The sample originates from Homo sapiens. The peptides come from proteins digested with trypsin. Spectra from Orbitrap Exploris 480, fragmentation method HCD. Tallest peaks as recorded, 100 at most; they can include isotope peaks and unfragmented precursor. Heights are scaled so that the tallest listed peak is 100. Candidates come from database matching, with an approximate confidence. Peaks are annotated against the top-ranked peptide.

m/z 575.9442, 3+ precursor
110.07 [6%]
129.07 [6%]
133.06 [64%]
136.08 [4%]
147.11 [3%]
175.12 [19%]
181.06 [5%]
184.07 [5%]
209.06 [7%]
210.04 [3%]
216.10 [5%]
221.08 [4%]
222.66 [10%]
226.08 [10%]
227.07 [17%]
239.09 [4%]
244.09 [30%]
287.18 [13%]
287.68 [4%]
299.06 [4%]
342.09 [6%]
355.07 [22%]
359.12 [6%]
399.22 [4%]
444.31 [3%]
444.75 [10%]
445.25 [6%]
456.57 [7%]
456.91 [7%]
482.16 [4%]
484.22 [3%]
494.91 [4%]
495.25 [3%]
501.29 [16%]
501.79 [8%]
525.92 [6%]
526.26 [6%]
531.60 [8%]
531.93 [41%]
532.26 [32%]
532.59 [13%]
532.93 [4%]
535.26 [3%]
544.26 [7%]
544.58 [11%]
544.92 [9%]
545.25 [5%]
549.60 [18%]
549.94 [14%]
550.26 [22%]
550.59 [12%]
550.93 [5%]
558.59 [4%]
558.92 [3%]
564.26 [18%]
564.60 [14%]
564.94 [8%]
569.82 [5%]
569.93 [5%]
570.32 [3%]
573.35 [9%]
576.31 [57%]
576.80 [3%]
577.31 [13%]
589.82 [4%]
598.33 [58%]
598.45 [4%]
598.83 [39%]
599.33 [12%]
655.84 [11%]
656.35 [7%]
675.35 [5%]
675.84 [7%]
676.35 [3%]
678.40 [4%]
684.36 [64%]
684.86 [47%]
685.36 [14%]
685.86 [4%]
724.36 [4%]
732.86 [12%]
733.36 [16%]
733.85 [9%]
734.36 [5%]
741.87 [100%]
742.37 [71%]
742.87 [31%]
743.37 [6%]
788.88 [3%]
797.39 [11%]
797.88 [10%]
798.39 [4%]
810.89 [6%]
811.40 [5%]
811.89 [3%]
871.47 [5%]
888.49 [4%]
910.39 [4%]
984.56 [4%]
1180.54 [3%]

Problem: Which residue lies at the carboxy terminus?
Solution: Arginine [R].

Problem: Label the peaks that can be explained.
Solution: Imm-H 110.07 | y1 175.12 | a2 216.10 | y3 2+ 222.66 | b2-H2O 226.08 | b2-NH3 227.07 | b2 244.09 | y4 2+ 287.18 | y4 2+ M+1 287.68 | b3-NH3 342.09 | b3 359.12 | y3 444.31 | y7 2+ 444.75 | y7 2+ M+1 445.25 | y12 3+ 456.57 | y12 3+ M+1 456.91 | y13 3+ 494.91 | y13 3+ M+1 495.25 | y8 2+ 501.29 | y8 2+ M+1 501.79 | y9 2+ 569.82 | precursor-H2O 3+ 569.93 | y9 2+ M+1 570.32 | y4 573.35 | y10-NH3 2+ 589.82 | y10 2+ 598.33 | y10 2+ M+1 598.83 | y10 2+ M+2 599.33 | y11 2+ 655.84 | y11 2+ M+1 656.35 | y12-H2O 2+ 675.35 | y12-NH3 2+ 675.84 | y12-NH3 2+ M+1 676.35 | y12 2+ 684.36 | y12 2+ M+1 684.86 | y12 2+ M+2 685.36 | y12 2+ M+3 685.86 | y13-H2O 2+ 732.86 | y13-NH3 2+ 733.36 | y13 2+ 741.87 | y13 2+ M+1 742.37 | y13 2+ M+2 742.87 | y13 2+ M+3 743.37 | y14-NH3 2+ 797.39 | y14-NH3 2+ M+1 797.88 | y14-NH3 2+ M+2 798.39 | y7-NH3 871.47 | y7 888.49

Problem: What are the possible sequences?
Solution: DQDGDGHITVDELRR
Match probability: 99%
Could also be: none close